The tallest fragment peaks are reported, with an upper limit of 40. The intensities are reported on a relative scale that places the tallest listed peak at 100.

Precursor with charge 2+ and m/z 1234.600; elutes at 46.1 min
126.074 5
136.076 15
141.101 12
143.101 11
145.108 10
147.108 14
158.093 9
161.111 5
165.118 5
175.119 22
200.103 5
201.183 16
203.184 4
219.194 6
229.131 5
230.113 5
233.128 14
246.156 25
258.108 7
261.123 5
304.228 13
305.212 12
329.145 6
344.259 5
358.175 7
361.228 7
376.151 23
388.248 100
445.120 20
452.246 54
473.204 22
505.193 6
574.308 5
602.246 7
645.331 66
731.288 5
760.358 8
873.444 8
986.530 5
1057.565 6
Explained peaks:
- y1, 175.119
- y2, 246.156
- y6, 645.331
- y7, 760.358
- y8, 873.444
- y9, 986.530
- y10, 1057.565
- b1, 452.246
- y1-NH3, 158.093
- y2-NH3, 229.131
- y3-NH3, 358.175
- internal-DAA, 258.108
- internal-AQE, 329.145
- internal-PYD, 376.151
- internal-PPYD, 473.204
- internal-PYDE, 505.193
- internal-PPYDE, 602.246
- internal-PPYDEE, 731.288
- immonium Y, 136.076
- whole tag, 305.212
Candidate sequences:
#1 [iTRAQ8plex]-M[Oxidation]PPYDEETQAIIDAAQEAR (99%)
PTMs: an iTRAQ 8-plex tag on the N-terminus and oxidation on M1
Cleavages seen: 8 of 18
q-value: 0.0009
Order not shown by the fragments: P2-Q9, A14-E17

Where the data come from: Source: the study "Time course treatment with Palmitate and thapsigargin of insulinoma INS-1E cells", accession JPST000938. Source organism: Rattus rattus. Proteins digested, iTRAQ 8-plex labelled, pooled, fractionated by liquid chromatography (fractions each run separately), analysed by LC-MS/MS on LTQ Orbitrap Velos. The enzyme used for digestion was trypsin. Mass spectrometer LTQ Orbitrap Velos, fragmentation HCD.